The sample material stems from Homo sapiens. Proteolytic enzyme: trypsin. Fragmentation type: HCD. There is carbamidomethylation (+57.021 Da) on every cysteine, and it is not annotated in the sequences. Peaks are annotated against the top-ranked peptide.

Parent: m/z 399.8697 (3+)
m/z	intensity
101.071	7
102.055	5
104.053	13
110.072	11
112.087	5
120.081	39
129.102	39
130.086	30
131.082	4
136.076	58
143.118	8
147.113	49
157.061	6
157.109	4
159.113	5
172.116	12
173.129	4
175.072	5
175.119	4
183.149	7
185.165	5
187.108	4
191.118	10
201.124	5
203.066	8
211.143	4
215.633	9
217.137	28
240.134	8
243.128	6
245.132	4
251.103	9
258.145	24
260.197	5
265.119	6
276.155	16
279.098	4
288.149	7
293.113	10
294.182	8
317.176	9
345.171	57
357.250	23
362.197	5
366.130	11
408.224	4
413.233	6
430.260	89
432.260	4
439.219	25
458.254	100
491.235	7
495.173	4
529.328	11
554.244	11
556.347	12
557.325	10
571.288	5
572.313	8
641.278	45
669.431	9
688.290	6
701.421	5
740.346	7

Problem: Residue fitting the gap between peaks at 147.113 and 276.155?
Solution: For a gap of 129.042, the match is glutamate (E), with residue mass 129.043.

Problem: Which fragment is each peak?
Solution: [(147.113, "y1"), (276.155, "y2"), (439.219, "y3"), (554.244, "y4"), (641.278, "y5"), (740.346, "y6"), (288.149, "b2"), (345.171, "b3"), (458.254, "b4"), (557.325, "b5"), (129.102, "y1-H2O"), (130.086, "y1-NH3"), (258.145, "y2-H2O"), (317.176, "a3"), (430.260, "a4"), (529.328, "a5"), (159.113, "int(VS-CO)"), (175.072, "int(SD-CO)"), (187.108, "int(VS)"), (203.066, "int(SD)"), (251.103, "int(DY-CO)"), (265.119, "int(YE-CO)"), (279.098, "int(DY)"), (293.113, "int(YE)"), (366.130, "int(SDY)"), (495.173, "int(SDYE)"), (102.055, "E immonium"), (104.053, "M immonium"), (112.087, "R-NH3 immonium"), (136.076, "Y immonium")]

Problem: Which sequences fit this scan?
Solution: RMGIVSDYEK (very high, 99%)

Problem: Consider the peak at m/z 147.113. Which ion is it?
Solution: m/z 147.113 is assigned as y1, that is, the last residue (K), charge 1+.